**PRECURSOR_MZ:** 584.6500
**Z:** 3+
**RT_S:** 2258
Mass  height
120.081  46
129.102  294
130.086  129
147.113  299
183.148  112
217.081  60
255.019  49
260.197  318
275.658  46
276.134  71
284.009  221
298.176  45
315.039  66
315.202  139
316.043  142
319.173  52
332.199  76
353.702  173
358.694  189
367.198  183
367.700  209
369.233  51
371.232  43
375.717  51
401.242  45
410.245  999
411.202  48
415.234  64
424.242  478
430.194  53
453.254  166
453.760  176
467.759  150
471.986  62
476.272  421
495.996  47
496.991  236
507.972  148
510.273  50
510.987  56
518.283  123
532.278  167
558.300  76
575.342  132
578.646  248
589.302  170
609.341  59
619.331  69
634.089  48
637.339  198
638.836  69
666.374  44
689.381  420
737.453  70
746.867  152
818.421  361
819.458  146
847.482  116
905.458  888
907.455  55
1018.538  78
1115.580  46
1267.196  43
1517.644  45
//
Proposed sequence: (pyro)-QGKRPSPLSENVSELK
Confidence in the match: confident, 99%
Alternatives: none found
Modifications: cyclisation to pyroglutamate on the N-terminus
Formula: C75H126N22O26
Calculated mass: 1750.9214 Da
Explained intensity: 62%
Bond coverage: 11 of 15
From protein: Cell division cycle-associated protein 3 (CDCA3, Q99618)
Observed mass: 1750.928 Da
Ions assigned:
| m/z | ion |
|---|---|
| 129.102 | y1-H2O |
| 130.086 | y1-NH3 |
| 147.113 | y1 |
| 217.081 | internal SE |
| 260.197 | y2 |
| 275.658 | b5(2+) |
| 298.176 | internal SPL |
| 319.173 | b6(2+) |
| 358.694 | b7-H2O(2+) |
| 367.700 | b7(2+) |
| 371.232 | y3-H2O |
| 415.234 | b8-H2O(2+) |
| 424.242 | b8(2+) |
| 430.194 | internal SENV |
| 453.254 | b4 |
| 467.759 | b9(2+) |
| 476.272 | y4 |
| 532.278 | b10(2+) |
| 558.300 | y10(2+) |
| 575.342 | y5 |
| 578.646 | parent-H2O(3+) |
| 589.302 | b11(2+) |
| 609.341 | a6 |
| 619.331 | b6-H2O |
| 637.339 | b6 |
| 638.836 | b12(2+) |
| 689.381 | y6 |
| 746.867 | b14(2+) |
| 818.421 | y7 |
| 847.482 | b8 |
| 905.458 | y8 |
| 1018.538 | y9 |
| 1115.580 | y10 |

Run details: Species of origin: Homo sapiens. Enzyme used for proteolysis: trypsin. Which fragmentation method? HCD.